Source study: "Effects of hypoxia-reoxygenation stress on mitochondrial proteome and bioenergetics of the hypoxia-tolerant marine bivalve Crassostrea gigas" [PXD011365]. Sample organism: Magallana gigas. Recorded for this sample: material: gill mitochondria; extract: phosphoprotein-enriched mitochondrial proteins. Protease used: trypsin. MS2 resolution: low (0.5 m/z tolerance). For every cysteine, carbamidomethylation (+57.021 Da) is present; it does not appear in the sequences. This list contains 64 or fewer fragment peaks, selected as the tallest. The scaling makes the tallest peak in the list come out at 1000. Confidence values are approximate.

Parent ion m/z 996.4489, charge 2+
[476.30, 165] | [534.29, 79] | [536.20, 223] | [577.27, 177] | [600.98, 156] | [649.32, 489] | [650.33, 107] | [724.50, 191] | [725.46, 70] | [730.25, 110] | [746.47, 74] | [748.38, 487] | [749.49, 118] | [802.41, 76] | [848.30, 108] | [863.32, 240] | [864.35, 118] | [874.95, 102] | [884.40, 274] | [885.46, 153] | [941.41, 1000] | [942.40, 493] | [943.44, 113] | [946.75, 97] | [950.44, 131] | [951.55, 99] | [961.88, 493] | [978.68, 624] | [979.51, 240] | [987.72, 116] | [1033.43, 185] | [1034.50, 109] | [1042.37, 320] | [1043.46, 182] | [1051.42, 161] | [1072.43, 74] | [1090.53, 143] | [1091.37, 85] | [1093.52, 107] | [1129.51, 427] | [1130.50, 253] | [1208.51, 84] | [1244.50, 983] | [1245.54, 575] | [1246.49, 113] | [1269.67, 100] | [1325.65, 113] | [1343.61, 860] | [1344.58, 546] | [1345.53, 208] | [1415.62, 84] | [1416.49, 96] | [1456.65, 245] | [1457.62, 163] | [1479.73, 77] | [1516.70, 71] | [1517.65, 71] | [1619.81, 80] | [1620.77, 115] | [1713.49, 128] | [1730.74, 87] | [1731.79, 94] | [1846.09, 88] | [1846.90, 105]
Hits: {"DGAEYIVDSTGCFTTLDK": "99%"}
Modified residues: only the fixed ones | Elemental formula: C85H130N20O33S | Backbone bonds with an ion: 13 of 17 | Measured neutral mass: 1990.883 Da
Peak assignments:
m/z 476.30: y4
m/z 577.27: y5
m/z 724.50: y6
m/z 884.40: y7
m/z 941.41: y8
m/z 1042.37: y9
m/z 1129.51: y10
m/z 1244.50: y11
m/z 1343.61: y12
m/z 1456.65: y13
m/z 1619.81: y14
m/z 874.95: y15^2
m/z 536.20: b5
m/z 649.32: b6
m/z 748.38: b7
m/z 863.32: b8
m/z 950.44: b9
m/z 1051.42: b10
m/z 1415.62: b13
m/z 1516.70: b14
m/z 1730.74: b16
m/z 1325.65: y12-H2O
m/z 730.25: b7-H2O
m/z 1033.43: b10-H2O
m/z 1090.53: b11-H2O
m/z 987.72: precursor-H2O^2
m/z 650.33: b6 iso1
m/z 725.46: y6 iso1
m/z 749.49: b7 iso1
m/z 864.35: b8 iso1
m/z 885.46: y7 iso1
m/z 942.40: y8 iso1
m/z 951.55: b9 iso1
m/z 1034.50: b10-H2O iso1
m/z 1043.46: y9 iso1
m/z 1091.37: b11-H2O iso1
m/z 1130.50: y10 iso1
m/z 1245.54: y11 iso1
m/z 1344.58: y12 iso1
m/z 1457.62: y13 iso1
m/z 1517.65: b14 iso1